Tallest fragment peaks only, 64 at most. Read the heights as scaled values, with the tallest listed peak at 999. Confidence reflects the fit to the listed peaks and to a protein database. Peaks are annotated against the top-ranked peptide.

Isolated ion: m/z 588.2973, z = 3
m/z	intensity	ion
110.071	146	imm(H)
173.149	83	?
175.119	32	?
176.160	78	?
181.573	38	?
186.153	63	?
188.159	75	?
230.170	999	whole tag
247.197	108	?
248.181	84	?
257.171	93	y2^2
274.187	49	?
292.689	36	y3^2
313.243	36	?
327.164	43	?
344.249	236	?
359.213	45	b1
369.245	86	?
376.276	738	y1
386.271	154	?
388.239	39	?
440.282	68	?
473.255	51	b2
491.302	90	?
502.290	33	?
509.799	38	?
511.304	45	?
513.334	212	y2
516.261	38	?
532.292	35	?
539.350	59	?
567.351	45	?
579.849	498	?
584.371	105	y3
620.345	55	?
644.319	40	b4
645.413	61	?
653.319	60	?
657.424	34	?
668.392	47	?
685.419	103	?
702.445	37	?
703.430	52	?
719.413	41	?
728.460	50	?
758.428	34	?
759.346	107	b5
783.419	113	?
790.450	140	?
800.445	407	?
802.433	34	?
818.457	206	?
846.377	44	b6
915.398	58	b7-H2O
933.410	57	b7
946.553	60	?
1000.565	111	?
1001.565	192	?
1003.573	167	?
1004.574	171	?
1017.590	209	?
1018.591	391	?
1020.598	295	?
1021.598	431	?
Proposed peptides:
* [+229.1629]-ENNGDSSM[+15.9949]VAHK[+229.1629] (secure)
Calculated mass: 1761.8721 Da | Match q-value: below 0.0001 | Neutral mass: 1761.870 Da

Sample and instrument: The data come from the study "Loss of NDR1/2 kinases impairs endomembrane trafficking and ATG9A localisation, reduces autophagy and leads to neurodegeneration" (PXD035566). Sample organism: Mus musculus. Experimental condition: strain: C57BL/6J background; material: hippocampus; time: postnatal day 20; extract: total proteome (phospho-enrichment flow-through), high-pH reversed-phase fraction; tmt mix: 5 control and 5 Ndr1/2 double knockout hippocampi; fraction: high-pH fraction 4. The proteins were cleaved with trypsin. Instrument = Orbitrap Eclipse; fragmentation = HCD.